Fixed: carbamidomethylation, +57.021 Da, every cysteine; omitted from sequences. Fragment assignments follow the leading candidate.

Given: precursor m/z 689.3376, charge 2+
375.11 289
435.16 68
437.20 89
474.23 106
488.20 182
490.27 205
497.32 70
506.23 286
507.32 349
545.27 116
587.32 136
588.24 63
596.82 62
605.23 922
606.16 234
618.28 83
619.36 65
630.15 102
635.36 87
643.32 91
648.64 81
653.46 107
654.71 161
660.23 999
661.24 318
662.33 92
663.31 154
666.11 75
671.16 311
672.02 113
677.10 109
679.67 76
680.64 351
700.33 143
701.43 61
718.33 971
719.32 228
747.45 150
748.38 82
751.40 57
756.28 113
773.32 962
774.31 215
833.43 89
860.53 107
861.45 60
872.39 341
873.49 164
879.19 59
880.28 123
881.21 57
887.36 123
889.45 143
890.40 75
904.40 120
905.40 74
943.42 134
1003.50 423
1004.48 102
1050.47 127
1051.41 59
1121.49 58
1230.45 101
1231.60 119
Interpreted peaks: 375.11 [y(3)]; 474.23 [y(4)]; 545.27 [y(5)]; 660.23 [y(6)]; 773.32 [y(7)]; 872.39 [y(8)]; 943.42 [y(9)]; 435.16 [b(4)]; 506.23 [b(5)]; 605.23 [b(6)]; 718.33 [b(7)]; 833.43 [b(8)]; 904.40 [b(9)]; 1003.50 [b(10)]; 1231.60 [b(12)]; 756.28 [y(7)-NH3]; 488.20 [b(5)-H2O]; 587.32 [b(6)-H2O]; 700.33 [b(7)-H2O]; 680.64 [p-H2O 2+]; 606.16 [b(6) isotope]; 661.24 [y(6) isotope]; 701.43 [b(7)-H2O isotope]; 719.32 [b(7) isotope]; 774.31 [y(7) isotope]; 873.49 [y(8) isotope]; 905.40 [b(9) isotope]; 1004.48 [b(10) isotope]
Interpretation: SEFAAVIDAVNNQ [0.99]
Modifications: none
Mass error: +2.5 ppm
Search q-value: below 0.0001
Neutral mass: 1376.661 Da

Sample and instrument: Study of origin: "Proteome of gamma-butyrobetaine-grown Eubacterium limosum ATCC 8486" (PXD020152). Derived from Eubacterium limosum. Proteome of Eubacterium limosum grown on gamma-butyrobetaine to identify enzymes for its demethylation. Four biological replicate cultures were analyzed; comparison to lactate-grown cells comes from earlier datasets. Sample conditions: strain: ATCC 8486; genome: CP019962.1; material: cells; treatment: gamma-butyrobetaine as growth substrate; dose: 50 mM; medium: defined anaerobic low salt medium. Digestion of the proteins employed trypsin. The instrument used was Orbitrap Fusion. The fragment scans are low resolution (about ±0.5 m/z).